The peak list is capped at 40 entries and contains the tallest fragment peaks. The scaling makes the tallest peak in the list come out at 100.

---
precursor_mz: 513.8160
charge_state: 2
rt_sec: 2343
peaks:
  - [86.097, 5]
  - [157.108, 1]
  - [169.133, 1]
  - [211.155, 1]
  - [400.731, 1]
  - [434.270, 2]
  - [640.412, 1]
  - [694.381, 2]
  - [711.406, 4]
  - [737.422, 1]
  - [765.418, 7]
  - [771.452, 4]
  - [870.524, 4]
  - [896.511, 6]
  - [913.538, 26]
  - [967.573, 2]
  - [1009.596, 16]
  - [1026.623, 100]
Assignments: 640.412 y6, 771.452 y7, 870.524 y8, 711.406 b6, 694.381 b6-17, 765.418 b7-17, 1026.623 prec, 86.097 immonium L/I
Putative peptide: RVMAPRALL 90%
Modifications: none
Molecular formula: C45H83N15O10S
Share of listed intensity explained: 69%
Bond coverage: 4 of 8
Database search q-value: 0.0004
Source protein: HLA class I histocompatibility antigen, C alpha chain (HLA-C, P10321)
Location: 2-10
Species: Homo sapiens
Precursor neutral mass: 1025.617 Da

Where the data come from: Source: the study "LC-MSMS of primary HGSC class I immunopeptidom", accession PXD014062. The biological source of the sample is Homo sapiens. Experimental condition: material: ovarian tumor tissue; clinical group: high-grade serous ovarian carcinoma; extract: MHC class I immunoprecipitated peptides (W6/32). Take into account that no protease digestion was applied to these peptides. For these measurements the instrument was Q Exactive HF.